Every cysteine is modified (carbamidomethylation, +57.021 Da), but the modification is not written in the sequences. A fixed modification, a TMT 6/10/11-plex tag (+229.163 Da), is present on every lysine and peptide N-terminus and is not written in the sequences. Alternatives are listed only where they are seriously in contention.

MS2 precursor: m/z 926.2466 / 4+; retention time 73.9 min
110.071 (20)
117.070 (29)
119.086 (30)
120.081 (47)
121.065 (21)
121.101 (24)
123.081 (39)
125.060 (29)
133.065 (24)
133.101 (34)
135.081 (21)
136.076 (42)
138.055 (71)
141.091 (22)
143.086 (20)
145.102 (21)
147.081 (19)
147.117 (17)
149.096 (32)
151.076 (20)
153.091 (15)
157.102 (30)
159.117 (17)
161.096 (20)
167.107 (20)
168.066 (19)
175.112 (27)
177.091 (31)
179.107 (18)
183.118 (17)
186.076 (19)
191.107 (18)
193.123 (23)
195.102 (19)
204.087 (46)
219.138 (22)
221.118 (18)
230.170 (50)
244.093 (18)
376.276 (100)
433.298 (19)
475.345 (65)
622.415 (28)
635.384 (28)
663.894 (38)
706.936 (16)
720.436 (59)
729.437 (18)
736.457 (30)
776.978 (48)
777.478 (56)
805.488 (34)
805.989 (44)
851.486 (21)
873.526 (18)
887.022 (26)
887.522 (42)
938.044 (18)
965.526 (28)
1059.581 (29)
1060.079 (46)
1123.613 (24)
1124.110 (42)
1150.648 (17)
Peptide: SLVEASSSGVSVLSLCEKGDAMIMEETGK
Chance of being right: 60%
Other possibilities: something unlisted, probability 40%
Fragment assignments: whole tag at 230.170, y1 at 376.276, y2 at 433.298, b5 at 729.437

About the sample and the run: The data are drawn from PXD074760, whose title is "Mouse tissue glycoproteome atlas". Organism of origin: Mus musculus. Experimental condition: strain: C57BL/6N; material: small intestine; extract: glycopeptide enriched (ZIC-HILIC); sex: 5 male and 5 female mice plus pooled reference in one TMT set. Digestion: trypsin. Acquisition: HCD on Orbitrap Exploris 240.